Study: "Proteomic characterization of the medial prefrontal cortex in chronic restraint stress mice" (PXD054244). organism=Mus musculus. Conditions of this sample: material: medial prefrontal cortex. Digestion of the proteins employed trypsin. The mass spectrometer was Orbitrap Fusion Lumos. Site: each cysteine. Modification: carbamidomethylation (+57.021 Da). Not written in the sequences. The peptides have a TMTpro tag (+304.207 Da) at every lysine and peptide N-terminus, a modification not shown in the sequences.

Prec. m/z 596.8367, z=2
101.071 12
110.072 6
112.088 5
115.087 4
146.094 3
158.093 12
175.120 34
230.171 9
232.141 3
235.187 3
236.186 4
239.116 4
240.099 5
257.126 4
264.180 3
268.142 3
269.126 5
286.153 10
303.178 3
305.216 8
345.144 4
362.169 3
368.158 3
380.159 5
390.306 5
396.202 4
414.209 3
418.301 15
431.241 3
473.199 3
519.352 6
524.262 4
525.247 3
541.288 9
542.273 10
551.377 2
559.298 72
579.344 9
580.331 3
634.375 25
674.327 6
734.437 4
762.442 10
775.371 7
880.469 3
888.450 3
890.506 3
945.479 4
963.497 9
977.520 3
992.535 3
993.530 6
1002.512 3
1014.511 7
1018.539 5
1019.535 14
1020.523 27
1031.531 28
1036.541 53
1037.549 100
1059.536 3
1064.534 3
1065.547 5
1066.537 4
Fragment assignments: y1 (175.120) | y2 (303.178) | y3 (431.241) | y4 (559.298) | y5 (674.327) | y6 (775.371) | b1 (418.301) | b2 (519.352) | b3 (634.375) | b4 (762.442) | b5 (890.506) | b6 (1018.539) | y1-NH3 (158.093) | y2-NH3 (286.153) | y3-NH3 (414.209) | y4-H2O (541.288) | y4-NH3 (542.273) | a1 (390.306) | a4 (734.437) | int TDQ (345.144) | int TDQQ (473.199) | Imm-Q (101.071) | Imm-R-NH3 (112.088) | intact tag (305.216)
Top candidate: LTDQQQR, secure
Modified residues: only the fixed ones
Theoretical neutral mass: 1191.6532 Da
Share of listed intensity explained: 42%
Backbone bonds with an ion: 6 of 6
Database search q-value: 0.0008
Protein's organism: Mus musculus